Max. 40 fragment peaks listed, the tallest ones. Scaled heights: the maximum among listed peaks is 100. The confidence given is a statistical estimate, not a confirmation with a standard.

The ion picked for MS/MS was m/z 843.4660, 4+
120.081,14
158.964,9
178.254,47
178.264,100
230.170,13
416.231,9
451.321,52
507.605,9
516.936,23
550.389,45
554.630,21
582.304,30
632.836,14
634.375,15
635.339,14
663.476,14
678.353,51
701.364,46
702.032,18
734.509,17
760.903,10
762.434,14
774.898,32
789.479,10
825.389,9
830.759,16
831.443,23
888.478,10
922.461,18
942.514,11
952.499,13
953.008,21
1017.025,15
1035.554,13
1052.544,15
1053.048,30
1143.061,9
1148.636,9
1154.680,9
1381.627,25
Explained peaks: immonium F (120.08), y1 (451.32), b10 3+ (516.94), y2 (550.39), b11 3+ (554.63), b8 2+ (632.84), b13 3+ (635.34), y3 (663.48), b14 3+ (678.35), b9 2+ (701.36), b15 3+ (702.03), y4 (734.51), b10 2+ (774.90), b19 3+ (830.76), b11 2+ (831.44), b13 2+ (952.50), b13 2+ M+1 (953.01), b14 2+ (1017.03), b15 2+ (1052.54), b15 2+ M+1 (1053.05), y8 (1154.68)
Match: [+304.2071]-EVREFNGQHFILEEAITGDFALVK[+304.2071]
Estimated probability: 0.99
Alternatives: none found
Elemental formula: C142[13C]14H242N34[15N]4O44; Monoisotopic mass: 3369.8218 Da; Matched intensity: 58%; Protein's organism: Mus musculus; Order not fixed by the main ion series: E1-Q8, L12-E13, T17-D19

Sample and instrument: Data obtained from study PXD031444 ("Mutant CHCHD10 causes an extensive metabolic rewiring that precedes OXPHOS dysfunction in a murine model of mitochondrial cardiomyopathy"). Species sampled: Mus musculus. The sample: material: heart. Digestion protease: trypsin. Spectra were recorded on Orbitrap Fusion Lumos using HCD fragmentation.